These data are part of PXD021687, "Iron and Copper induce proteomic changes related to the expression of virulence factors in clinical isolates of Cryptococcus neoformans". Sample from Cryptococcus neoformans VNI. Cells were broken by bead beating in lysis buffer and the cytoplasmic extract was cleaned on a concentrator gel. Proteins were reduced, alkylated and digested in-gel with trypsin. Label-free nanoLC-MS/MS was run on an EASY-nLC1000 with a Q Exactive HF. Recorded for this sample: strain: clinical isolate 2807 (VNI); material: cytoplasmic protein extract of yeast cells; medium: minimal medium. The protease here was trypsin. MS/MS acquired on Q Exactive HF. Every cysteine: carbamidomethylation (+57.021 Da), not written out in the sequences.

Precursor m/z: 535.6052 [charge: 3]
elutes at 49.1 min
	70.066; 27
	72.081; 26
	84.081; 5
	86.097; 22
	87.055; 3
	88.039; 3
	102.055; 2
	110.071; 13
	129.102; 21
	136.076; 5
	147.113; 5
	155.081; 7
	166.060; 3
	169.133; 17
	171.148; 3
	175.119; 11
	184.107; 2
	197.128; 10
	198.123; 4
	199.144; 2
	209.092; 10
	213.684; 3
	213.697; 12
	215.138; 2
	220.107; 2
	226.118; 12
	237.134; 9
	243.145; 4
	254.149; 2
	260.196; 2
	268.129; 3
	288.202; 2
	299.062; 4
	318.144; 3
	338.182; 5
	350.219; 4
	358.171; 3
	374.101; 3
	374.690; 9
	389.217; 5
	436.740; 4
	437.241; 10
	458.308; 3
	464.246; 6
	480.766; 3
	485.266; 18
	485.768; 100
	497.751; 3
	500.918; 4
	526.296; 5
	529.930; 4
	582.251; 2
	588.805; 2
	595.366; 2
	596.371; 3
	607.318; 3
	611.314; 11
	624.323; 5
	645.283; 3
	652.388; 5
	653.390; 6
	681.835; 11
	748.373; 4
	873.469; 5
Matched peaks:
- y1 +R, 175.119
- y4 +STT, 464.246
- y5 +F, 611.314
- y6 +H, 748.373
- y6(2+), 374.690
- y8(2+) +VL, 480.766
- y10(2+) +TD, 588.805
- y11(2+) +A, 624.323
- y12(2+) +D, 681.835
- b2 +NK, 243.145
- b3 +D, 358.171
- b6 +ATD, 645.283
- b9(2+) +VLH, 497.751
- b2-NH3, 226.118
- a1, 87.055
- p-NH3(3+), 529.930
- int VLH, 350.219
- imm. V, 72.081
- imm. K-NH3, 84.081
- imm. L/I, 86.097
- imm. D, 88.039
- imm. H, 110.071
Proposed peptide: NKDATDVLHFSTTR
How sure: 99%
Mods: none
Chemical formula: C68H109N21O24
Calculated monoisotopic mass: 1603.7954 Da
Matched intensity: 32%
Backbone bonds with an ion: 8 of 13
Measured neutral mass: 1603.794 Da